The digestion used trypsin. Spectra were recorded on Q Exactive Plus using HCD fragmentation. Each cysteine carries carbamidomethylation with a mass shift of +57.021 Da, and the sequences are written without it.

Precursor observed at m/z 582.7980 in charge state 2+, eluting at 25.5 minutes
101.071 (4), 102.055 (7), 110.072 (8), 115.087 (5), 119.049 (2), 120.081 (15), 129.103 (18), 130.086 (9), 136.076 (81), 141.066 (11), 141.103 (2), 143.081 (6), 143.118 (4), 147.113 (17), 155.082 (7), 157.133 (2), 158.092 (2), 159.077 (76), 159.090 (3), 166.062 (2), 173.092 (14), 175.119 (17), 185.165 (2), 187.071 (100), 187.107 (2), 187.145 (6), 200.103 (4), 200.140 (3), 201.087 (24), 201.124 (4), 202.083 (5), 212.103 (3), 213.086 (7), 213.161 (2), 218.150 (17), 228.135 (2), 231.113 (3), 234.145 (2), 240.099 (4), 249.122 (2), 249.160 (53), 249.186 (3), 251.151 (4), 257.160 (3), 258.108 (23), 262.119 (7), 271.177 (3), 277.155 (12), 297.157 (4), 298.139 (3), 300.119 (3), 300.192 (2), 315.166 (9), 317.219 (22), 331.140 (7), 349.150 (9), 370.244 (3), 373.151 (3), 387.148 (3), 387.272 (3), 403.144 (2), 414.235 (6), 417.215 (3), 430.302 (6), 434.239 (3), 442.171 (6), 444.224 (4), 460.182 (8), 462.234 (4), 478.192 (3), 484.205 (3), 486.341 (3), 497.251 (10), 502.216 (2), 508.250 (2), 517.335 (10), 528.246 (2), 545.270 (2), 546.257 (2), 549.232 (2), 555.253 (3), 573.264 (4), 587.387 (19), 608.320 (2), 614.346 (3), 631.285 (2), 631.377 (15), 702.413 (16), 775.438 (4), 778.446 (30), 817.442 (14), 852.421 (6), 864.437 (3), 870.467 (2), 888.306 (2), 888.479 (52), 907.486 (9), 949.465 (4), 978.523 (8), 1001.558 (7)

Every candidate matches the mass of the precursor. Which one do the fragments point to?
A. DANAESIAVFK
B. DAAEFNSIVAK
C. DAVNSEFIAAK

Select B (DAAEFNSIVAK). Matching the b and y ions to the spectrum gives 3 for A, 12 for B and 4 for C.

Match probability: 0.99
What each peak is:
147.113 → y1 +K
218.150 → y2 +A
317.219 → y3 +V
430.302 → y4 +I
517.335 → y5 +S
631.377 → y6 +N
778.446 → y7 +F
907.486 → y8 +E
978.523 → y9 +A
187.071 → b2 +DA
258.108 → b3 +A
387.148 → b4 +E
129.103 → y1-H2O
130.086 → y1-NH3
200.140 → y2-H2O
201.124 → y2-NH3
300.192 → y3-NH3
614.346 → y6-NH3
240.099 → b3-H2O
159.077 → a2
297.157 → int. NSI-H2O
315.166 → int. NSI
331.140 → int. FNS-H2O
349.150 → int. FNS
414.235 → int. NSIV
462.234 → int. FNSI
478.192 → int. EFNS
102.055 → imm. E
120.081 → imm. F
Apparently also in the isolation window: YLADDTVIVR [z=2] - y1 175.119, b2 277.155, y3 387.272, y4 486.341, y5 587.387, y6 702.413, y7 817.442, y8 888.479, y9 1001.558